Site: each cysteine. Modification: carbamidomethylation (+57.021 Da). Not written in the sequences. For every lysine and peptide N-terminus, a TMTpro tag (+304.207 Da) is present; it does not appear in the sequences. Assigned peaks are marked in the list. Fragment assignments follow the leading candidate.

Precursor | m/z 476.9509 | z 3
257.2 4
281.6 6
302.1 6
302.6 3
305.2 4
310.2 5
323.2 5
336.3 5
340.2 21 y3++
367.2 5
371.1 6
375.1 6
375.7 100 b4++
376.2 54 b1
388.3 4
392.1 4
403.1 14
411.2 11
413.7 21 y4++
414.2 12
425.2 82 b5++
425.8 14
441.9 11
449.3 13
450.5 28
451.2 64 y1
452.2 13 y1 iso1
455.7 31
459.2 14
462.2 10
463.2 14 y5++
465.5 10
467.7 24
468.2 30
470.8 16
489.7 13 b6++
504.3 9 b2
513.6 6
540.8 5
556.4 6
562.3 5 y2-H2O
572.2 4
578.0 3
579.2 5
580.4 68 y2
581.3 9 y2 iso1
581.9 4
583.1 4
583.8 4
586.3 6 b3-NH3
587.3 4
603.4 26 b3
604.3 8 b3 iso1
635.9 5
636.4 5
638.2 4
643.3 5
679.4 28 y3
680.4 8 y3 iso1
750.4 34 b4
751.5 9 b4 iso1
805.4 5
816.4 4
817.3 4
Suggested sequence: AQVM(ox)VEK (0.99)
Chemical formula: C50[13C]14H111N11[15N]4O18S
Calculated mass: 1427.8303 Da
Cleavages seen: 6 of 6
Order not shown by the fragments: none

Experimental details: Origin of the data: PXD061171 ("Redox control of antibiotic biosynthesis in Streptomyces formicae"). Sample organism: Streptomyces formicae. The sample: material: whole-cell biomass; medium: SFM agar; time: 5 days growth. Digest: trypsin. How were the spectra acquired? On Orbitrap Eclipse, using CID. Fragment masses are of low resolution, good to about 0.5 m/z.